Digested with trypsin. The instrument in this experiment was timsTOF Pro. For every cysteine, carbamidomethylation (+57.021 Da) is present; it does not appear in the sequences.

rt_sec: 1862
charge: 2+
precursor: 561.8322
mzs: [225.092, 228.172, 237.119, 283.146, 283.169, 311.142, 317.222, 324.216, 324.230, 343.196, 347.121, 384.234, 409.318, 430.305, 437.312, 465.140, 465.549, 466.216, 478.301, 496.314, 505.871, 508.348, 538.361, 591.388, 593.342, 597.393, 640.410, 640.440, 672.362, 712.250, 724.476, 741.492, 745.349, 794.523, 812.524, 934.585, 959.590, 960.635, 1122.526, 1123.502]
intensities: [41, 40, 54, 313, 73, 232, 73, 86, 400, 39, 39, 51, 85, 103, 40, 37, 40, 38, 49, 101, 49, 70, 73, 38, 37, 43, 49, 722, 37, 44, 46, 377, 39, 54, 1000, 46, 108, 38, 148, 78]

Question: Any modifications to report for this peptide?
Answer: None to report.

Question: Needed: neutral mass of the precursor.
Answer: By the relation M = (m/z − 1.00728) × 2, M is 1121.650 Da.

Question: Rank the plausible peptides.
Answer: YFATPLLLGK
Match probability: 99%

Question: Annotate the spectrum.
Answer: 317.22: y3 | 430.31: y4 | 640.44: y6 | 741.49: y7 | 812.52: y8 | 959.59: y9 | 311.14: b2 | 724.48: y7-17 | 794.52: y8-18 | 283.15: a2 | 324.23: internal-PLL | 437.31: internal-PLLL

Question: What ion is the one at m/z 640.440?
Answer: m/z 640.440 = y6; the last 6 residues (PLLLGK), charge 1+.